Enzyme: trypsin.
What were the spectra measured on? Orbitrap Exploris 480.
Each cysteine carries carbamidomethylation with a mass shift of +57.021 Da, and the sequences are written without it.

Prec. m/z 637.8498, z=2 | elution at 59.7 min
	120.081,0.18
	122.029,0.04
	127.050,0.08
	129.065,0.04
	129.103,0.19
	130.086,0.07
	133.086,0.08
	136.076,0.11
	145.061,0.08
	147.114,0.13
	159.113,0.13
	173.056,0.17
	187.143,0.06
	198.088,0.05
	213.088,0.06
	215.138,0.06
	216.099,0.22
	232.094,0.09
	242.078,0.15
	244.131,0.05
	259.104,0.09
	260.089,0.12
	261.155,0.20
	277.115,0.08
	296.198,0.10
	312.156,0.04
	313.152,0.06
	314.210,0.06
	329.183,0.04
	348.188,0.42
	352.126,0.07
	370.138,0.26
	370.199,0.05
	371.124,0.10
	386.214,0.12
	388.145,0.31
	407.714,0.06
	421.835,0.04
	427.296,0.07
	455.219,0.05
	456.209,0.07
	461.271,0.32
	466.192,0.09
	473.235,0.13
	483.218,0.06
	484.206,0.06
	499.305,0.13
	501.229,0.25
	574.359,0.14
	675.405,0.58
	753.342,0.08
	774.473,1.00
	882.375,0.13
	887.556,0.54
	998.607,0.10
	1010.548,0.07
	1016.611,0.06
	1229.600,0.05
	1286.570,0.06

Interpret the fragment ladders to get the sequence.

The neutral mass is 1273.685 Da for the 2+ precursor at m/z 637.8498.

From the C-terminus, the y series, with water plus one proton (19.018) as its origin:
y1 147.114: +128.096 = K
y2 261.155: +114.041 = N
y3 348.188: +87.033 = S
y4 461.271: +113.083 = L/I
y5 574.359: +113.088 = L/I
y6 675.405: +101.046 = T
y7 774.473: +99.068 = V
y8 887.556: +113.083 = L/I
Beyond the last y ion, up to the whole peptide (MH+): 387.14 = an unassigned stretch

b-ion series, N-terminus onward, starting at 1.007 (a proton):
b2 173.056: +172.049 = a gap that fits D + G (order open)
b3 260.089: +87.033 = S
b4 388.145: +128.056 = Q
b5 501.229: +113.084 = L/I

Together the steps give (172.049 Da)SQLVTLLSNK, with each open stretch written as its mass. Each L may be isoleucine.

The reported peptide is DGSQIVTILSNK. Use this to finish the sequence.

172.049: DG, 172.048 by calculation
Peptide mass: 1273.688 Da (calculated).

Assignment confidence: near certain, 99%
Ions assigned:
129.103 y(1)-H2O
130.086 y(1)-NH3
145.061 a(2)
147.114 y(1)
173.056 b(2)
187.143 internal-TI-CO
198.088 internal-SQ-H2O
215.138 internal-TI
216.099 internal-SQ
232.094 a(3)
242.078 b(3)-H2O
244.131 y(2)-NH3
260.089 b(3)
261.155 y(2)
296.198 internal-IVT-H2O
314.210 internal-IVT
329.183 internal-SQI
348.188 y(3)
370.138 b(4)-H2O
371.124 b(4)-NH3
388.145 b(4)
461.271 y(4)
473.235 a(5)
483.218 b(5)-H2O
484.206 b(5)-NH3
499.305 y(9)-H2O 2+
501.229 b(5)
574.359 y(5)
675.405 y(6)
774.473 y(7)
887.556 y(8)
998.607 y(9)-NH3